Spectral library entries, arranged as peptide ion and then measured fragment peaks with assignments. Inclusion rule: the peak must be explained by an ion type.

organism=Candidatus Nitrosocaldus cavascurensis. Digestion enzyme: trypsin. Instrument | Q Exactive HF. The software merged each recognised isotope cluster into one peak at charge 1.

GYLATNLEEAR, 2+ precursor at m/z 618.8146
#1 (86.097, 699) [immonium L/I]
#2 (136.076, 213) [immonium Y]
#3 (157.133, 61) [internal-LA-CO]
#4 (175.119, 167) [y1]
#5 (185.129, 71) [internal-LA]
#6 (193.097, 530) [a2]
#7 (216.097, 40) [internal-TN]
#8 (221.092, 545) [b2]
#9 (246.156, 146) [y2]
#10 (334.176, 346) [b3]
#11 (375.198, 116) [y3]
#12 (443.225, 46) [y8-H2O(2+)]
#13 (504.240, 208) [y4]
#14 (714.344, 42) [y6-NH3]
#15 (731.367, 311) [y6]
#16 (832.415, 772) [y7]
#17 (885.445, 96) [y8-H2O]
#18 (886.436, 40) [y8-H2O M+1]
#19 (903.452, 999) [y8]
#20 (998.527, 86) [y9-H2O]
#21 (1016.534, 256) [y9]
Assignment confidence: high, 99%

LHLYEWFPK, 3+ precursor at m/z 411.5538
#1 (86.097, 407) [immonium L/I]
#2 (102.055, 300) [immonium E]
#3 (110.071, 116) [immonium H]
#4 (120.081, 569) [immonium F]
#5 (129.102, 175) [y1-H2O]
#6 (130.086, 149) [y1-NH3]
#7 (136.076, 407) [immonium Y]
#8 (147.113, 290) [y1]
#9 (159.092, 605) [immonium W]
#10 (223.155, 103) [a2]
#11 (226.155, 158) [y2-H2O]
#12 (244.165, 999) [y2]
#13 (251.150, 815) [b2]
#14 (364.234, 673) [b3]
#15 (391.234, 372) [y3]
#16 (499.302, 333) [a4]
#17 (527.299, 189) [b4]
#18 (543.257, 80) [internal-HLYE]
#19 (560.288, 130) [y8(2+)]
#20 (577.311, 164) [y4]
#21 (656.340, 146) [b5]
#22 (688.345, 97) [y5-H2O]
Assignment confidence: high, 99%